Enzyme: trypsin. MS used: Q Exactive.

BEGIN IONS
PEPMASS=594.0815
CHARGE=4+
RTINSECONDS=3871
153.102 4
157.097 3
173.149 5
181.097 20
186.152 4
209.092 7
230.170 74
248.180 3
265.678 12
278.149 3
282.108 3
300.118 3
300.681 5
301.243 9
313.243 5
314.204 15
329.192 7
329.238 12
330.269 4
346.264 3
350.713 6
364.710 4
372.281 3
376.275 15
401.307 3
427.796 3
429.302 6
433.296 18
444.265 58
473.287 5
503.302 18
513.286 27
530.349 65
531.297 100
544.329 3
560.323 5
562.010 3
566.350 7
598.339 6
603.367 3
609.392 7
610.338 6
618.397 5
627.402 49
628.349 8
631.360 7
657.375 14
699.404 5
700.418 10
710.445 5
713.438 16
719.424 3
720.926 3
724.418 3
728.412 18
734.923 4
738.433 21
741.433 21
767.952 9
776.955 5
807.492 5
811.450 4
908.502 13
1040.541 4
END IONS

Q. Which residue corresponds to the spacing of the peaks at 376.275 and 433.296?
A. Taking the difference yields 57.021, in agreement with glycine (G), residue mass 57.021.

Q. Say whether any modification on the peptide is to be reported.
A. Yes. Modification list: a TMT 6/10/11-plex tag on the N-terminus, a TMT 6/10/11-plex tag on K9, phosphorylation on T12 and a TMT 6/10/11-plex tag on K16.

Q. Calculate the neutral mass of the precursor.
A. 2372.297 Da, from (m/z − 1.00728) × 4.

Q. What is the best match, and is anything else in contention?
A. [+229.1629]-VDSPLPSDK[+229.1629]APT[+79.9663]PPGK[+229.1629]
Posterior probability: 99%

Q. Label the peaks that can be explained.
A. 531.297 -> b3 | 230.170 -> cleaved tag | 530.349 -> y3 | 444.265 -> b2 | 627.402 -> y4 | 513.286 -> b3-H2O | 741.433 -> b5 | 433.296 -> y2 | 728.412 -> internal-PSDK[+229.1629]A | 503.302 -> a3 | 713.438 -> a5 | 314.204 -> y4²⁺ | 376.275 -> y1 | 657.375 -> internal-PSDK[+229.1629] | 329.238 -> b1 | 265.678 -> y3²⁺ | 767.952 -> y11-H3PO4²⁺ | 301.243 -> a1 | 628.349 -> b4 | 609.392 -> y4-H2O | 631.360 -> internal-SDK[+229.1629]A | 610.338 -> b4-H2O | 429.302 -> internal-K[+229.1629]A | 807.492 -> y6-H3PO4 | 560.323 -> internal-SDK[+229.1629] | 710.445 -> y5-H3PO4 | 699.404 -> b9²⁺ | 618.397 -> y8-H3PO4²⁺ | 1040.541 -> b8 | 734.923 -> b10²⁺ | 401.307 -> internal-K[+229.1629]A-CO | 719.424 -> y10-H3PO4²⁺ | 300.118 -> internal-DSP | 282.108 -> internal-DSP-H2O | 544.329 -> internal-DK[+229.1629]A

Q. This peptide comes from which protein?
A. Transmembrane protein 115 (TMEM115, Q12893), residues 318 to 333.

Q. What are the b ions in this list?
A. b1, b2, b3, b4, b5, b8, b9 and b10.

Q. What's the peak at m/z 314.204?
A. For m/z 314.204, the assignment is y4²⁺: the last 4 residues (PPGK), charge 2+.

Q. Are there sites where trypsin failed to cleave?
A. 1 left uncut: after K9.